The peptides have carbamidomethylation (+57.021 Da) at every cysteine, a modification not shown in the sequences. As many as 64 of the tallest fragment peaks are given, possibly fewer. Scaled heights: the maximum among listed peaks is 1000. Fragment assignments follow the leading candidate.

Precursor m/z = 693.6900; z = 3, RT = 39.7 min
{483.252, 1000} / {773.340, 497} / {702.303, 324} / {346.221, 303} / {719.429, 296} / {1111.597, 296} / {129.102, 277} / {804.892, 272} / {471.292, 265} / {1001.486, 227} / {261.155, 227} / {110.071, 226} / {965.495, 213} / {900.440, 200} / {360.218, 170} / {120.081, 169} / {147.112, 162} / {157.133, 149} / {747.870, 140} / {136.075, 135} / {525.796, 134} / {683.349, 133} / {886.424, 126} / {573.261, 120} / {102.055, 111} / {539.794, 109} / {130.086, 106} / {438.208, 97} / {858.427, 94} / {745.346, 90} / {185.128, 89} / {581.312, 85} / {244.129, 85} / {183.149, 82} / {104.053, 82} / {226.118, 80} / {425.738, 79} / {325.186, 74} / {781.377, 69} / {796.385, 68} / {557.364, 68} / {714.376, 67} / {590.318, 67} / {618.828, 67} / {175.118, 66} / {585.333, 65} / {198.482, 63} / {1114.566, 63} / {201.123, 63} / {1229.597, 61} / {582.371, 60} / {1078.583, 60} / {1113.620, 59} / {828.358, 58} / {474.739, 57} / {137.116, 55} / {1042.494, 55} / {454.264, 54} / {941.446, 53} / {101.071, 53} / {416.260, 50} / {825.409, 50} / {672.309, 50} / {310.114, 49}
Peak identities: Q immonium at 101.07; E immonium at 102.06; M immonium at 104.05; H immonium at 110.07; y1-H2O at 129.10; y1-NH3 at 130.09; y1 at 147.11; a2 at 157.13; b2 at 185.13; y2-NH3 at 244.13; y2 at 261.16; internal-NPL at 325.19; b6++ at 360.22; b7++ at 425.74; y4-NH3 at 454.26; y4 at 471.29; b8-NH3++ at 474.74; b8++ at 483.25; b9++ at 539.79; b10-H2O++ at 581.31; b5 at 582.37; y5 at 585.33; b10++ at 590.32; b11++ at 618.83; y12-NH3++ at 672.31; b12++ at 683.35; y6 at 714.38; b6 at 719.43; b13++ at 747.87; b14-NH3++ at 796.39; b14++ at 804.89; y7-H2O at 825.41; y8 at 900.44; b8 at 965.50; y9 at 1001.49; b9 at 1078.58; y10 at 1114.57; y11 at 1229.60
Proposed sequence: ALLRQHMDITGEENPLNK
Confidence: secure
Mods: none
Molecular formula: C88H147N27O29S
Calculated monoisotopic mass: 2078.0579 Da
From protein: Aminopeptidase B (RNPEP, Q9H4A4)

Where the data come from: The sample comes from Homo sapiens. The proteins were cleaved with trypsin. Fragmentation was done with HCD.